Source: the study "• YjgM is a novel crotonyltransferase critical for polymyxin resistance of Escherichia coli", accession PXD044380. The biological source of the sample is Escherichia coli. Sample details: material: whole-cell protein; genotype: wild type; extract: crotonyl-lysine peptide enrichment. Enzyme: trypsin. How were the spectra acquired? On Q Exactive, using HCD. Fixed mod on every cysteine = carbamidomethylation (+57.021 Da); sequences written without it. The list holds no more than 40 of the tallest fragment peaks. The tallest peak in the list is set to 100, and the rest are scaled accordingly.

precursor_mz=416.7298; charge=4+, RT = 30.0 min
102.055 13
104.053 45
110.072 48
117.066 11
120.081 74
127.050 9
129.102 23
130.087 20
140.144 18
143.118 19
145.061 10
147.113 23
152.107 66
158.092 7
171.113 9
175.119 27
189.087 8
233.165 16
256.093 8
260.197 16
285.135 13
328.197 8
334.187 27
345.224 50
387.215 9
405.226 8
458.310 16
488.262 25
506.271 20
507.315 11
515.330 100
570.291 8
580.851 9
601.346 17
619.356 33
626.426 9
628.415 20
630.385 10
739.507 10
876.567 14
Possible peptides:
#1 MGSEVFHHLAK[Crotonyl]VLK (99%)
Mods: crotonylation on K11; Elemental formula: C77H122N20O19S; Calculated monoisotopic mass: 1662.8916 Da; Intensity explained: 37%; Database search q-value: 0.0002; Protein: Enolase (eno, P0A6Q1); Protein positions: 185-198; Measured neutral mass: 1662.890 Da; Residues whose order the peaks leave open: M1-E4, A10-V12
Fragment ions: {"imm(E)": 102.06, "imm(M)": 104.05, "imm(H)": 110.07, "imm(F)": 120.08, "y(1)-H2O+": 129.10, "y(1)-NH3+": 130.09, "y(1)+": 147.11, "y(2)+": 260.20, "y(8)++": 507.32, "y(9)++": 580.85, "y(5)+": 626.43, "y(10)++": 630.39, "y(6)+": 739.51, "y(7)+": 876.57}